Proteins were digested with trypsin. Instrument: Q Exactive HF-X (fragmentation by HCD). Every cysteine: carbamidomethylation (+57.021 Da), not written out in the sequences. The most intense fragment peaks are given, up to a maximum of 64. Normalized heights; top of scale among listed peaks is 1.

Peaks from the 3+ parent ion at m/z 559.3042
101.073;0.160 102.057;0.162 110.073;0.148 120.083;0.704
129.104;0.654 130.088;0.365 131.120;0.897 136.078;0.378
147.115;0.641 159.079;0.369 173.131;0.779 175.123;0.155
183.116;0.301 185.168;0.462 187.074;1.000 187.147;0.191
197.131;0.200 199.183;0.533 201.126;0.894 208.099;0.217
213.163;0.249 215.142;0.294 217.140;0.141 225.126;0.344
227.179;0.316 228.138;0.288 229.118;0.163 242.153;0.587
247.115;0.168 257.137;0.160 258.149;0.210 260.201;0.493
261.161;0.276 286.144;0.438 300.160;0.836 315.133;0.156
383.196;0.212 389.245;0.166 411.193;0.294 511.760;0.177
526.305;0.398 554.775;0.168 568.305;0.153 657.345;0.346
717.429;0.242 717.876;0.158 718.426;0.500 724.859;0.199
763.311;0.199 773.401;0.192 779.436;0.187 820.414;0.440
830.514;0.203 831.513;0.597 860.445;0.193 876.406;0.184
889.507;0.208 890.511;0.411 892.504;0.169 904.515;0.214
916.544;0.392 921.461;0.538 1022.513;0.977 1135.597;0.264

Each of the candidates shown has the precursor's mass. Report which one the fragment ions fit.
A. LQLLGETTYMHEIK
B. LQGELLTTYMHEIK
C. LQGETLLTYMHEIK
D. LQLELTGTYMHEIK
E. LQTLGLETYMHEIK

LQGELLTTYMHEIK, option B. Count the b and y ions that match: 11 for A, 13 for B, 9 for C, 9 for D and 9 for E.

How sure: high, 99%
Labelled peaks:
- 101.073: imm Q
- 102.057: imm E
- 110.073: imm H
- 129.104: y1-18
- 130.088: y1-17
- 136.078: imm Y
- 147.115: y1
- 225.126: b2-17
- 242.153: b2
- 260.201: y2
- 300.160: int GEL
- 315.133: int QGE
- 389.245: y3
- 411.193: b4-17
- 511.760: y8^2
- 526.305: y4
- 568.305: y9^2
- 657.345: y5
- 717.876: y12^2
- 773.401: y13-17^2
- 820.414: y6
- 921.461: y7
- 1022.513: y8
- 1135.597: y9